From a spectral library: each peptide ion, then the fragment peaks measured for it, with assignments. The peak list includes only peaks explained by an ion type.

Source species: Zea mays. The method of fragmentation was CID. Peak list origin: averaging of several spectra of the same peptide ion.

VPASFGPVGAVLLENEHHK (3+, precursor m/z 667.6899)
284.17	14	y2
355.19	12	b4
421.22	18	y3
510.26	18	y8^2
550.27	15	y4
559.28	29	b6
634.66	75	y18^3
664.31	36	y5
721.88	29	y13^2
750.39	48	y14^2
755.40	15	b8
775.34	19	y6-H2O
793.35	89	y6
812.42	40	b9
823.93	21	y15^2
867.44	39	y16^2
883.45	85	b10
902.96	38	y17^2
906.43	100	y7
951.48	19	y18^2
982.52	42	b11
1019.51	67	y8
1095.60	16	b12
1118.58	18	y9
1246.64	15	y11
Conf.: high, 99%

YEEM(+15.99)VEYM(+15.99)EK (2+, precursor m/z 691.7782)
265.11	35	a2
293.11	29	b2
422.15	37	b3
423.18	28	y3
545.72	25	y8^2
569.18	28	b4
586.24	63	y4
651.29	22	y5-CH4SO
659.77	47	precursor-CH4SO^2
682.76	20	precursor-H2O^2
697.27	11	y5-H2O
715.29	100	y5
750.36	19	y6-CH4SO
814.35	81	y6
897.39	25	y7-CH4SO
961.39	47	y7
1026.43	29	y8-CH4SO
1072.42	15	y8-H2O
1090.43	49	y8
1155.47	16	y9-CH4SO
1219.47	21	y9
Conf.: high, 99%

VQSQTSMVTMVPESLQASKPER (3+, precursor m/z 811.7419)
228.13	24	b2
315.16	17	b3
401.21	18	y3
425.21	13	b4-H2O
443.22	16	b4
544.27	23	b5
613.29	15	b6-H2O
621.32	69	y11^2
631.29	15	b6
670.85	20	y12^2
671.35	25	y12^2 M+1
687.37	17	y6
736.37	20	y13^2
744.32	13	b7-H2O
762.34	16	b7
778.71	14	y21^3
786.90	48	y14^2
805.73	21	precursor-H2O^3
806.06	39	precursor-NH3^3
815.43	20	y7
836.43	41	y15^2
861.40	17	b8
901.95	31	y16^2
945.46	48	y17^2
995.99	51	y18^2
1060.02	23	y19^2
1094.52	16	y20-H2O^2
1103.53	100	y20^2
1241.63	54	y11
Conf.: high, 99%